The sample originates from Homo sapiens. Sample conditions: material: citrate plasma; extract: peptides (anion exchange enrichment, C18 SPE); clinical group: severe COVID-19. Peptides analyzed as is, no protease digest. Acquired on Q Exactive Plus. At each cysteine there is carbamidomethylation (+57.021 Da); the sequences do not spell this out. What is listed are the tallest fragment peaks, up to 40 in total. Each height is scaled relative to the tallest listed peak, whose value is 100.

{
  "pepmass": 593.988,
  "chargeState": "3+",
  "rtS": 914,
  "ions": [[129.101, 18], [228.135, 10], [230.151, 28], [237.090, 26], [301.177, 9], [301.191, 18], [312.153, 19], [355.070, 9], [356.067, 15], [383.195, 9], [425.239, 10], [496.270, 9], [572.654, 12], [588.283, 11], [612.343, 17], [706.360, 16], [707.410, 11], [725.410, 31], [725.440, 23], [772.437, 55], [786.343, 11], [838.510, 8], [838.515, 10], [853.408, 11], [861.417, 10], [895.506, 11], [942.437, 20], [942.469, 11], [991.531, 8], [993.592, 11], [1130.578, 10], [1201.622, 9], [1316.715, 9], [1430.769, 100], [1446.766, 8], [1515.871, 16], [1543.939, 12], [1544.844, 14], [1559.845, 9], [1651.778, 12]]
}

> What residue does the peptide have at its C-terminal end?
A = alanine.

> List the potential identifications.
1. TKAPVDLLGVAHNNLM[Oxidation]A (prob. 0.99)

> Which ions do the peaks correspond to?
228.135 (int NL); 230.151 (b2); 237.090 (y2); 301.191 (b3); 312.153 (int PVD); 383.195 (int APVD); 425.239 (int PVDL); 572.654 (precursor-CH4SO+++); 612.343 (b6); 707.410 (b7-H2O); 725.410 (b7); 772.437 (b15++); 786.343 (y7); 838.510 (b8); 895.506 (b9); 942.437 (y9); 991.531 (y10-CH4SO); 1316.715 (b13); 1430.769 (b14)

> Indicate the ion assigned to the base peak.
The ion b14 gives the peak at m/z 1430.769; it corresponds to the first 14 residues (TKAPVDLLGVAHNN), charge 1+.